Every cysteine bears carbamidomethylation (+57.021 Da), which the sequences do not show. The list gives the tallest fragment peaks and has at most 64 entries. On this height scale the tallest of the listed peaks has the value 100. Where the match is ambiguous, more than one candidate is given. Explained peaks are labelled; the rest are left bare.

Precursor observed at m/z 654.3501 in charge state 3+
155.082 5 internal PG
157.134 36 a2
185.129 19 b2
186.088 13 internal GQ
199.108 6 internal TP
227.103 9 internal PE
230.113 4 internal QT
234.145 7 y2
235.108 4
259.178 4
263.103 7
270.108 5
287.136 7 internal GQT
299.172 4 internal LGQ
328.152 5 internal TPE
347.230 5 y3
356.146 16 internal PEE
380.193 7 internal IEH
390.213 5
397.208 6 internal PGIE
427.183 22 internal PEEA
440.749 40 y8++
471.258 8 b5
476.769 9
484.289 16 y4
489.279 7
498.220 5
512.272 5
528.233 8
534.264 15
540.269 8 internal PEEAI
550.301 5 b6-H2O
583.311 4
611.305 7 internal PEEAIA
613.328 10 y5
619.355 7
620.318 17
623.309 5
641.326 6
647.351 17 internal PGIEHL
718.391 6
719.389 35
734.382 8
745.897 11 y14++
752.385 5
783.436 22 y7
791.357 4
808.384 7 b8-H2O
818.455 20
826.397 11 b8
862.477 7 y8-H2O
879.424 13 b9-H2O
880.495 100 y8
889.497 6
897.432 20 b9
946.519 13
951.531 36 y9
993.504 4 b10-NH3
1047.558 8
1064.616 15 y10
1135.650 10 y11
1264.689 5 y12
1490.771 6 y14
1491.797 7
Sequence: ALGQTPEEAIAPGIEHLSK, 0.99
Mods: none
Formula: C86H141N23O29
Precursor error: +1.0 ppm
Share of listed intensity explained: 71%
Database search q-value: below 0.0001
Source protein: Ribosome assembly factor mrt4 (FUG_LOCUS103907, A0A2H3FLU9)
Species: Gibberella zeae
Likely co-fragmented peptide: FDTGAVVMVTGGR/2 at m/z 655.33, with 263.103 is b2 | 390.213 is y4 | 489.279 is y5 | 620.318 is y6 | 719.389 is y7 | 818.455 is y8 | 889.497 is y9 | 946.519 is y10 | 1047.558 is y11

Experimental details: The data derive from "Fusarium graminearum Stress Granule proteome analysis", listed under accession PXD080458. In terms of species, the sample is from Fusarium graminearum. Experimental condition: extract: stress granule-enriched fraction. Digest: trypsin. Measurements were performed with Q Exactive as the instrument.